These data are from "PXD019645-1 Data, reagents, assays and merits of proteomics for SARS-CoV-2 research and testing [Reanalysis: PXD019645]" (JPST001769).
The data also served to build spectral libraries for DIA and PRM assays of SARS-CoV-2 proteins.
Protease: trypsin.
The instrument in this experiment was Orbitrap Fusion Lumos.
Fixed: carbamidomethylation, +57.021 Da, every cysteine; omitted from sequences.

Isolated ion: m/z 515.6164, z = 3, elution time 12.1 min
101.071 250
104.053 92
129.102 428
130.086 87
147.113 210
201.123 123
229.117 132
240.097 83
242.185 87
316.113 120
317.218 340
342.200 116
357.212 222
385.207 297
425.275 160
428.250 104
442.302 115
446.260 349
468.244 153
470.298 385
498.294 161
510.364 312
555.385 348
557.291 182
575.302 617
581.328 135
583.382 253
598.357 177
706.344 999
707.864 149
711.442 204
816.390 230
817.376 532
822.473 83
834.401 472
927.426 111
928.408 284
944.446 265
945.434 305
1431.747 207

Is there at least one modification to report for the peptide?
No.

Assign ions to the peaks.
101.071 = imm(Q), 104.053 = imm(M), 129.102 = y1-H2O, 130.086 = y1-NH3, 147.113 = y1, 201.123 = internal-DL-CO, 229.117 = internal-DL, 242.185 = b2, 316.113 = internal-EEG, 317.218 = y3, 342.200 = internal-DLL, 357.212 = b3, 428.250 = y4-H2O, 442.302 = a4, 446.260 = y4, 470.298 = b4, 555.385 = a5, 557.291 = y5-H2O, 575.302 = y5, 583.382 = b5, 706.344 = y6, 707.864 = y12-NH3++, 711.442 = b6, 816.390 = y7-H2O, 817.376 = y7-NH3, 822.473 = b7-NH3, 834.401 = y7, 944.446 = y8-H2O, 945.434 = y8-NH3, 1431.747 = y12

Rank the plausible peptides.
IKDLLQQMEEGLK [99%]